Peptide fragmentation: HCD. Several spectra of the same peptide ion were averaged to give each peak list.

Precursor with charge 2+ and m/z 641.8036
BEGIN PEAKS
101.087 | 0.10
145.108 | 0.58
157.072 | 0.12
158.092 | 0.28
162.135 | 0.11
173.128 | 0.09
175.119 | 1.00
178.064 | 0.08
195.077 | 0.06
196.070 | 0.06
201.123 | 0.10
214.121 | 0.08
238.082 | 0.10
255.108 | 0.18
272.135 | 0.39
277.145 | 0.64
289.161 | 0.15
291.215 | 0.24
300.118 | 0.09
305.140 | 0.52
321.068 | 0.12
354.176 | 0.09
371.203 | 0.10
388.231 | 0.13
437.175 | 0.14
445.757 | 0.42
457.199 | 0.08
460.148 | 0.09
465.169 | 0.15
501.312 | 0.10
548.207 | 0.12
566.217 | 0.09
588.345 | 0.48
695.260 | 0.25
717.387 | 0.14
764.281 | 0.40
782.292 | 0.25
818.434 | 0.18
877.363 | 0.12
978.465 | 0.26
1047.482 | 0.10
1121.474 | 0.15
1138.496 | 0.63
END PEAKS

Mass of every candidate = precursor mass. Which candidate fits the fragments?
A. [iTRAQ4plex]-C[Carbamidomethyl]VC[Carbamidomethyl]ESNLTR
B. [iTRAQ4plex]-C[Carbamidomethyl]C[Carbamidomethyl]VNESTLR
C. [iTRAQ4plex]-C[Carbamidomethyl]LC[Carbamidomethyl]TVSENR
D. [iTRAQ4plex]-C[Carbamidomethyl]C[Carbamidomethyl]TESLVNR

Candidate D. Matches (b and y ions) = 3 for A, 5 for B, 4 for C and 13 for D.

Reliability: 0.99
Fragment ions:
intact tag 145.108
y1-17 158.092
internal SL-28 173.128
y1 175.119
internal SL 201.123
internal VN 214.121
y2-17 272.135
a1 277.145
y2 289.161
b1 305.140
y3-17 371.203
y3 388.231
a2 437.175
b2 465.169
y4 501.312
b3-18 548.207
b3 566.217
y5 588.345
b4 695.260
y6 717.387
b5-18 764.281
b5 782.292
y7 818.434
b6-18 877.363
y8 978.465